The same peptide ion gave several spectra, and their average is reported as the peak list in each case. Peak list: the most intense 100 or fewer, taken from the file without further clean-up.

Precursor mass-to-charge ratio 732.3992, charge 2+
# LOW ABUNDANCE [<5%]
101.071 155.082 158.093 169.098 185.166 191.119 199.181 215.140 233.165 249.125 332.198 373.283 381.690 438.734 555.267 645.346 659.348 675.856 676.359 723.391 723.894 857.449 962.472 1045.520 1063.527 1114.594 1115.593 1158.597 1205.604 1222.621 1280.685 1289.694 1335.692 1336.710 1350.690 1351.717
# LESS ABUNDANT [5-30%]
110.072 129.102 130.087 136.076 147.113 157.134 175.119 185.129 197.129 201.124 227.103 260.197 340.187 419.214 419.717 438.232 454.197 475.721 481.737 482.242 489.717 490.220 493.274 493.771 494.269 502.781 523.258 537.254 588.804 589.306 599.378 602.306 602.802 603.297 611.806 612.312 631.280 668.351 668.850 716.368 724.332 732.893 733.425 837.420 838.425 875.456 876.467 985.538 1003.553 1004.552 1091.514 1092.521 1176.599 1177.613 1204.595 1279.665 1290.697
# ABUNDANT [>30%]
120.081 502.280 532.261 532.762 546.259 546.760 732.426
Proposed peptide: LAFEPGVIPELLK + a potassium ion in place of a proton (+37.956 Da) (site open)
Reliability: 99%
Close rivals: none in contention
Source protein: Histidine biosynthesis bifunctional protein HisB (hisB, P06987)
Assignments: 120.081 -> imm F | 502.280 -> y9 2+ | 147.113 -> y1 | 1003.553 -> y9 | 129.102 -> y1-H2O | 130.087 -> y1-NH3 | 493.274 -> y9-H2O 2+ | 157.134 -> a2 | 185.129 -> b2 | 502.781 -> y9 2+ iso1 | 493.771 -> y9-H2O 2+ iso1 | 1091.514 -> b10 | 1004.552 -> y9 iso1 | 1176.599 -> a11 | 260.197 -> y2 | 1177.613 -> a11 iso1 | 1092.521 -> b10 iso1 | 1204.595 -> b11 | 985.538 -> y9-H2O | 1279.665 -> y11 | 494.269 -> y9-H2O 2+ iso2 | 631.280 -> internal PGVIPE[Cation:K] | 523.258 -> y4-NH3 | 1280.685 -> y11 iso1 | 723.894 -> parent-NH3 2+ | 675.856 -> y12 2+ | 723.391 -> parent-H2O 2+ | 1350.690 -> y12 | 332.198 -> b3 | 1114.594 -> y10-H2O | 373.283 -> y3 | 1063.527 -> a10 | 676.359 -> y12 2+ iso1 | 1115.593 -> y10-H2O iso1 | 1205.604 -> b11 iso1

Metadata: In terms of species, the sample is from Escherichia coli. How were the ions fragmented? By HCD.